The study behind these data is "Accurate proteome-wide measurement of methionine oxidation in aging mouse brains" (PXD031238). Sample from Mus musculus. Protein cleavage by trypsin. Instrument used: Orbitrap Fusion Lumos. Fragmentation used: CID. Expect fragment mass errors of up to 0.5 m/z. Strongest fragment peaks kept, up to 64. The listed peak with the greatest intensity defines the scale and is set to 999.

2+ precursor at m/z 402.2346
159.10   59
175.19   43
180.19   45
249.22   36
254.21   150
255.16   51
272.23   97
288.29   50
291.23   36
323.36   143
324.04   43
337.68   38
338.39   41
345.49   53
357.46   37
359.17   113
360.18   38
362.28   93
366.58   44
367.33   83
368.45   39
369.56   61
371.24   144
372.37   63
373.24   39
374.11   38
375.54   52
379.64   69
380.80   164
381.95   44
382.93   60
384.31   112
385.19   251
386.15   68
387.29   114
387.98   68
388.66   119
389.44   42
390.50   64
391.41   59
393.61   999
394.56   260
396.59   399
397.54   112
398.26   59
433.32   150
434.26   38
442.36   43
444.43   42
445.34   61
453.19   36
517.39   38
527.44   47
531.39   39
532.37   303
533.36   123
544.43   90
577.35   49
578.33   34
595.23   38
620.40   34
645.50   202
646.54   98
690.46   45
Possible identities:
* ASIVAASGK (confident, 99%)
Theoretical neutral mass: 802.4549 Da | Intensity explained: 42% | Backbone bonds with an ion: 5 of 8 | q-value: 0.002 | Protein: G protein-regulated inducer of neurite outgrowth 3 (Gprin3, Q8BWS5) | Protein's organism: Mus musculus | Observed mass: 802.455 Da
Fragment matches: 393.61 [prec-H2O++]; 532.37 [y6+]; 645.50 [y7+]; 254.21 [b3-H2O+]; 433.32 [y5+]; 371.24 [b4+]; 323.36 [y7++]; 533.36 [y6+ isotope]; 646.54 [y7+ isotope]; 272.23 [b3+]; 362.28 [y4+]; 159.10 [b2+]; 442.36 [b5+]; 434.26 [y5+ isotope]; 291.23 [y3+]